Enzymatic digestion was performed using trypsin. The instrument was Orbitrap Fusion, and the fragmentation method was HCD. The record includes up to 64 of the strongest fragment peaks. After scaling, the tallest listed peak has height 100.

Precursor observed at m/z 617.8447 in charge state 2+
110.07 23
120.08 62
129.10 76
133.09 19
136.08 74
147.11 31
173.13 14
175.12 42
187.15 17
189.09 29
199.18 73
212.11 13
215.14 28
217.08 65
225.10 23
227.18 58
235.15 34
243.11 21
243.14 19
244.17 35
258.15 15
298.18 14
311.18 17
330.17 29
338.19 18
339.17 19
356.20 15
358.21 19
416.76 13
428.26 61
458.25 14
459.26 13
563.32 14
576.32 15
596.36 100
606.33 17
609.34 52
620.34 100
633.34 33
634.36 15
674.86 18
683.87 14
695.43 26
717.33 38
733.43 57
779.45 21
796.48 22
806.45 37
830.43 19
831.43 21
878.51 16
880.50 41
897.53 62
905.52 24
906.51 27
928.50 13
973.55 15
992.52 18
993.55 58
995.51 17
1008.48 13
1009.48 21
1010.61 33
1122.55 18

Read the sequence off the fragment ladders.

The precursor's neutral mass is 1233.675 Da, given m/z 617.8447 and charge 2+.

y series (read from the C-terminus; start 19.018, water plus a proton):
y1 147.11: +128.09 = K
y2 244.17: +97.06 = P
y3 358.21: +114.04 = N
y4 459.26: +101.05 = T
y5 606.33: +147.07 = F
y7 806.45: +200.12 = maybe L/I + S, or T + V; order not shown
y8 905.52: +99.07 = V
From: last y ion; to: whole peptide (MH+); difference: 329.16 = a stretch that the mass alone does not identify

b fragments, read from the N-terminus, starting with one proton (1.007):
b2 217.08: +216.07 = maybe D + T, or E + S; order not shown
b3 330.17: +113.09 = L/I

Result: <216.07>LV<200.12>FTNPK, incomplete where a mass is shown. L stands for leucine or isoleucine, which have the same mass.

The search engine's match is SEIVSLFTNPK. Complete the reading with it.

SE weighs 216.075, for the gap of 216.07.
SL weighs 200.116, for the gap of 200.12.
The peptide's calculated mass is 1233.661 Da.

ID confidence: very strong, 99%
Marked peaks: 120.08 imm(F), 129.10 y1-H2O, 147.11 y1, 189.09 a2, 217.08 b2, 244.17 y2, 330.17 b3, 358.21 y3, 459.26 y4, 606.33 y5, 806.45 y7, 905.52 y8
Probably mixed in: QNLFLGSLTSR/2 at m/z 618.35, with 175.12 y1, 243.11 b2, 356.20 b3, 563.32 y5, 620.34 y6, 733.43 y7, 880.50 y8